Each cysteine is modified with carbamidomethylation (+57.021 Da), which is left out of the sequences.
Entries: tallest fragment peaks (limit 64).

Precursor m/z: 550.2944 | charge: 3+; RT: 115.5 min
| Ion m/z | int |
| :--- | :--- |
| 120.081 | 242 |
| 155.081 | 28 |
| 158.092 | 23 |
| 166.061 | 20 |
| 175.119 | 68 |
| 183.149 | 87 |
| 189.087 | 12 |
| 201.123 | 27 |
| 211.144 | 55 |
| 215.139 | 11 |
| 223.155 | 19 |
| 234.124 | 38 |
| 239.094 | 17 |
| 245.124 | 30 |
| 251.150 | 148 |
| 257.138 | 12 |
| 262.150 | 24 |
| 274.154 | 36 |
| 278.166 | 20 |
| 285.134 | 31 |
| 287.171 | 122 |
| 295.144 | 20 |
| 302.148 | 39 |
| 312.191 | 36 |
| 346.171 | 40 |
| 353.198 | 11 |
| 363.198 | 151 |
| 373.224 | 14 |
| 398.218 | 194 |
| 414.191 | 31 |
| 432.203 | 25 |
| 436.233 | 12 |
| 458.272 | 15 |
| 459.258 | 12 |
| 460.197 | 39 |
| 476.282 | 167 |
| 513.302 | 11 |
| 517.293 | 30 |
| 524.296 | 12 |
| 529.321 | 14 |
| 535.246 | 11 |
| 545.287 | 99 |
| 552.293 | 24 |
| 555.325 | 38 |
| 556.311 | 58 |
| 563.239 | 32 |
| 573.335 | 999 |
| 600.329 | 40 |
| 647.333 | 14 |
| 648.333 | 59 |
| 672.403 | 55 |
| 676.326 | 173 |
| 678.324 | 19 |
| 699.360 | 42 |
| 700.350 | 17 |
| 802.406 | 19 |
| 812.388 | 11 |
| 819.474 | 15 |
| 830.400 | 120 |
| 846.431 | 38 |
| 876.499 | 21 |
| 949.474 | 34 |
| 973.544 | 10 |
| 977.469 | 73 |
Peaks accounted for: 175.119 y1 +R | 262.150 y2 +S | 363.198 y3 +T | 476.282 y4 +L | 573.335 y5 +P | 287.171 y5(2+) | 672.403 y6 +V | 819.474 y7 +F | 876.499 y8 +G | 973.544 y9 +P | 251.150 b2 +LH | 398.218 b3 +F | 545.287 b4 +F | 676.326 b5 +M | 830.400 b7 +PG | 977.469 b8 +F | 158.092 y1-17 | 245.124 y2-17 | 346.171 y3-17 | 458.272 y4-18 | 459.258 y4-17 | 555.325 y5-18 | 556.311 y5-17 | 278.166 y5-18(2+) | 812.388 b7-18 | 223.155 a2 | 517.293 a4 | 648.333 a5 | 802.406 a7 | 949.474 a8 | 155.081 int PG | 183.149 int PL-28 | 189.087 int TS | 211.144 int PL | 215.139 int LT | 257.138 int HF-28 | 285.134 int HF | 295.144 int FF | 302.148 int PGF | 312.191 int PLT | 432.203 int HFF | 563.239 int HFFM | 120.081 imm(F)
Rank 1: LHFFMPGFVPLTSR
Chance of being right: 99%
Alternative assignments: none in contention
Formula: C80H117N19O17S
Calculated mass: 1647.8596 Da
Precursor mass error: +1.1 ppm
Bonds covered: 12 of 13
Observed mass: 1647.861 Da
Residues the ladder does not order: L1-H2

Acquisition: The sample was taken from Mytilus edulis. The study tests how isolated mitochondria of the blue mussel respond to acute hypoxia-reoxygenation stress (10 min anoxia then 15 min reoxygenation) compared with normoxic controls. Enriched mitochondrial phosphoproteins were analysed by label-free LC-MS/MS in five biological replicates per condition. Experimental condition: material: digestive gland mitochondria; extract: phosphoprotein enrichment; treatment: hypoxia-reoxygenation (10 min anoxia, 15 min reoxygenation). Digestion of the proteins employed trypsin. MS instrument: Q Exactive.